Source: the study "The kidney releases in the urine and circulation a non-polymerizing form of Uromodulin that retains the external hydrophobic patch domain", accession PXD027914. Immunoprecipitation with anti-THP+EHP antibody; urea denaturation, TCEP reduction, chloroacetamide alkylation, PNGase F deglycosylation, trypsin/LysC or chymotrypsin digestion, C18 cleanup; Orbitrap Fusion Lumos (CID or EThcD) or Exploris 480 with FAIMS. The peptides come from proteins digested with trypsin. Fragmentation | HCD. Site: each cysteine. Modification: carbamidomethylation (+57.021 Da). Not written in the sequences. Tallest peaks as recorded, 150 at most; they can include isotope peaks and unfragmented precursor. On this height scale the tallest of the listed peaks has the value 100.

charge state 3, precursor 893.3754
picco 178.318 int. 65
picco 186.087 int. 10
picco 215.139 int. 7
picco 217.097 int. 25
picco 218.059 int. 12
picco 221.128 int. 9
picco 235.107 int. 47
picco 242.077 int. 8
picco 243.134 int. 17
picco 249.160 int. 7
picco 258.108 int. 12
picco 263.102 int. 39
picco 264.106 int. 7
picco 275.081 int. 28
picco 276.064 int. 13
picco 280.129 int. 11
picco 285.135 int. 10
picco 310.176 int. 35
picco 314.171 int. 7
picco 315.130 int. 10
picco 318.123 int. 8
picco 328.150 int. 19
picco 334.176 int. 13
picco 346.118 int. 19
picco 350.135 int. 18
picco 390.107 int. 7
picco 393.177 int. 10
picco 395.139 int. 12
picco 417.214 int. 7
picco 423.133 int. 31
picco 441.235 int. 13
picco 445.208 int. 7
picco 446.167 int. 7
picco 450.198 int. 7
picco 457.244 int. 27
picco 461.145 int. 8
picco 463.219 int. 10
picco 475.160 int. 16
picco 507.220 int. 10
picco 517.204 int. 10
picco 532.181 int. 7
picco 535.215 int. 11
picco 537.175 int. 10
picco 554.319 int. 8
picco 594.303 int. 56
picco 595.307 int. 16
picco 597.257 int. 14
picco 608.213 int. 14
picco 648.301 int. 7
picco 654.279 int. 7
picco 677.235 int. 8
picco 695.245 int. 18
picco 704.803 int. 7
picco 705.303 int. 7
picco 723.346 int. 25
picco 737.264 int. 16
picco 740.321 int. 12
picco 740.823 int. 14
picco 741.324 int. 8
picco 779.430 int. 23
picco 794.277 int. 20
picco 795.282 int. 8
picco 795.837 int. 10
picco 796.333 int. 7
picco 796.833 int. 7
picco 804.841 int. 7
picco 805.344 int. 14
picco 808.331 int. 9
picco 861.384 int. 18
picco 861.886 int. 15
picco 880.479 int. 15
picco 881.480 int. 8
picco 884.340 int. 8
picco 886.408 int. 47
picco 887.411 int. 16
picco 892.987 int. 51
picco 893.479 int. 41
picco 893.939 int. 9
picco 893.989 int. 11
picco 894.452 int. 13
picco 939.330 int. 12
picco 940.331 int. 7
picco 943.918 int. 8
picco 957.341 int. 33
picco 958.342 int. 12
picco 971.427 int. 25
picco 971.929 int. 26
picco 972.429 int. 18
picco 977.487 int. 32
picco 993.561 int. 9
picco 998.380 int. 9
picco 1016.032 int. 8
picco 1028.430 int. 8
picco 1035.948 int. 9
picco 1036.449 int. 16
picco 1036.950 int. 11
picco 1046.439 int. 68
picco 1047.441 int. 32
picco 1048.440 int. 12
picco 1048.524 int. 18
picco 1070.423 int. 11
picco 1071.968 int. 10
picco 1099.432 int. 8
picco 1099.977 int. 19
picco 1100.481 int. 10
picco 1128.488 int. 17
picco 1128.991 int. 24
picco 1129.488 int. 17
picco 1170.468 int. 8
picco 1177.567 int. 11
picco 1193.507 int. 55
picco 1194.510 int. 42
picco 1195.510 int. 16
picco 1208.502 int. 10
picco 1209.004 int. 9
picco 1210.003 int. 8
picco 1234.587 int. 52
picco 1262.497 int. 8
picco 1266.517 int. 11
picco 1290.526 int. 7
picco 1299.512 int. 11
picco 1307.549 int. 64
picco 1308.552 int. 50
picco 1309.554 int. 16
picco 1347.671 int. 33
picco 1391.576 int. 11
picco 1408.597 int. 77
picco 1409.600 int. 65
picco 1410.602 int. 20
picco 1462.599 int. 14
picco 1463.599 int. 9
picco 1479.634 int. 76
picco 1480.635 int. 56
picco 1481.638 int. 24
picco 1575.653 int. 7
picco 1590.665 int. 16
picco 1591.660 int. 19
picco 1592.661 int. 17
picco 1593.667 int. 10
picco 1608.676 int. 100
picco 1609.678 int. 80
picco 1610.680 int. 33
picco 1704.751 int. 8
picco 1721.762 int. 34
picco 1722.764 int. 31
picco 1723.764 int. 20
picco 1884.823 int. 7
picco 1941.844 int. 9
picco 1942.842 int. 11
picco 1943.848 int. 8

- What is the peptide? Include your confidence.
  {"FDCGGAEGYIEATNFCYEHFYK": "high, 99%"}

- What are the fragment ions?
  186.087 [GGA internal]; 215.139 [IE-CO internal]; 218.059 [CG internal]; 235.107 [a2+]; 243.134 [IE internal]; 258.108 [GAE internal]; 263.102 [b2+]; 264.106 [b2+ isotope]; 275.081 [CGG internal]; 276.064 [DC internal]; 285.135 [HF internal]; 310.176 [y2+]; 314.171 [IEA internal]; 315.130 [GGAE internal]; 334.176 [GYI internal]; 346.118 [CGGA internal]; 350.135 [EGY internal]; 390.107 [DCGG internal]; 395.139 [a3+]; 423.133 [b3+]; 457.244 [y3+]; 463.219 [EGYI internal]; 537.175 [b5+]; 594.303 [y4+]; 595.307 [y4+ isotope]; 597.257 [y8++]; 608.213 [b6+]; 654.279 [y9++]; 704.803 [y10++]; 705.303 [y10++ isotope]; 723.346 [y5+]; 740.321 [y11++]; 740.823 [y11++ isotope]; 741.324 [y11++ 2nd isotope]; 794.277 [b8+]; 795.282 [b8+ isotope]; 795.837 [y12-H2O++]; 796.333 [y12-H2O++ isotope]; 796.833 [y12-H2O++ 2nd isotope]; 804.841 [y12++]; 805.344 [y12++ isotope]; 861.384 [y13++]; 861.886 [y13++ isotope]; 886.408 [y6+]; 887.411 [y6+ isotope]; 939.330 [b9-H2O+]; 940.331 [b9-H2O+ isotope]; 957.341 [b9+]; 958.342 [b9+ isotope]; 971.427 [y15++]; 971.929 [y15++ isotope]; 972.429 [y15++ 2nd isotope]; 1028.430 [y7-H2O+]; 1035.948 [y16++]; 1036.449 [y16++ isotope]; 1036.950 [y16++ 2nd isotope]; 1046.439 [y7+]; 1047.441 [y7+ isotope]; 1048.440 [y7+ 2nd isotope]; 1070.423 [b10+]; 1099.977 [y18++]; 1100.481 [y18++ isotope]; 1128.488 [y19++]; 1128.991 [y19++ isotope]; 1129.488 [y19++ 2nd isotope]; 1193.507 [y8+]; 1194.510 [y8+ isotope]; 1195.510 [y8+ 2nd isotope]; 1208.502 [y20++]; 1209.004 [y20++ isotope]; 1290.526 [y9-NH3+]; 1307.549 [y9+]; 1308.552 [y9+ isotope]; 1309.554 [y9+ 2nd isotope]; 1391.576 [y10-NH3+]; 1408.597 [y10+]; 1409.600 [y10+ isotope]; 1410.602 [y10+ 2nd isotope]; 1462.599 [y11-NH3+]; 1463.599 [y11-NH3+ isotope]; 1479.634 [y11+]; 1480.635 [y11+ isotope]; 1481.638 [y11+ 2nd isotope]; 1590.665 [y12-H2O+]; 1591.660 [y12-NH3+]; 1592.661 [y12-NH3+ isotope]; 1593.667 [y12-NH3+ 2nd isotope]; 1608.676 [y12+]; 1609.678 [y12+ isotope]; 1610.680 [y12+ 2nd isotope]; 1721.762 [y13+]; 1722.764 [y13+ isotope]; 1723.764 [y13+ 2nd isotope]; 1884.823 [y14+]; 1941.844 [y15+]; 1942.842 [y15+ isotope]; 1943.848 [y15+ 2nd isotope]

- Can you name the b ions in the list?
  b2, b3, b5, b6, b8, b9 and b10.

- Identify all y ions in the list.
  y2, y3, y4, y5, y6, y7, y8, y9, y10, y11, y12, y13, y14, y15, y16, y18, y19 and y20.

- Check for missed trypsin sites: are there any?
  No, none.